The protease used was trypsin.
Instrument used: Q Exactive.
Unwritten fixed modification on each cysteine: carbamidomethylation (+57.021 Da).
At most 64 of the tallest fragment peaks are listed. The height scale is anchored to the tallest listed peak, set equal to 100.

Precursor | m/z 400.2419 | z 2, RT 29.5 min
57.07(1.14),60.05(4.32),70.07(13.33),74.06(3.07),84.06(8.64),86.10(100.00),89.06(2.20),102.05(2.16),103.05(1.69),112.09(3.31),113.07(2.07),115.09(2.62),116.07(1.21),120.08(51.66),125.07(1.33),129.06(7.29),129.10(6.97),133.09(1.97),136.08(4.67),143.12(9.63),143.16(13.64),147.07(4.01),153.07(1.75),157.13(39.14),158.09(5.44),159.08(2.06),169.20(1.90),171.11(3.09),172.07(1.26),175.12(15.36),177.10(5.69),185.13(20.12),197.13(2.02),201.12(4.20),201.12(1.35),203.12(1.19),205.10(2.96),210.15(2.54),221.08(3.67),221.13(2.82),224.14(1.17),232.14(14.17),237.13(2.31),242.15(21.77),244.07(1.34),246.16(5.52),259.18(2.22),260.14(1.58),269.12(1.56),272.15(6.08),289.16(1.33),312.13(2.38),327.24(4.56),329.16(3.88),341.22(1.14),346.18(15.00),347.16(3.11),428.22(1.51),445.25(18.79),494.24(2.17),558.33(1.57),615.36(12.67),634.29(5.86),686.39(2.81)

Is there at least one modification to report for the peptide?
No modification to report.

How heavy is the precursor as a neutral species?
798.469 Da, obtained as 2 × (m/z − 1.00728).

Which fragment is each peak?
m/z 175.12: y1 +R
m/z 289.16: y2 +N
m/z 346.18: y3 +G
m/z 445.25: y4 +V
m/z 558.33: y5 +L
m/z 615.36: y6 +G
m/z 686.39: y7 +A
m/z 185.13: b2 +LA
m/z 242.15: b3 +G
m/z 158.09: y1-NH3
m/z 329.16: y3-NH3
m/z 428.22: y4-NH3
m/z 224.14: b3-H2O
m/z 157.13: a2
m/z 143.12: internal GL-CO
m/z 171.11: internal GL
m/z 172.07: internal GN
m/z 341.22: internal AGLV
m/z 86.10: L/I immonium
m/z 112.09: R-NH3 immonium

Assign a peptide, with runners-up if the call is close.
LAGLVGNR (very high, 99%)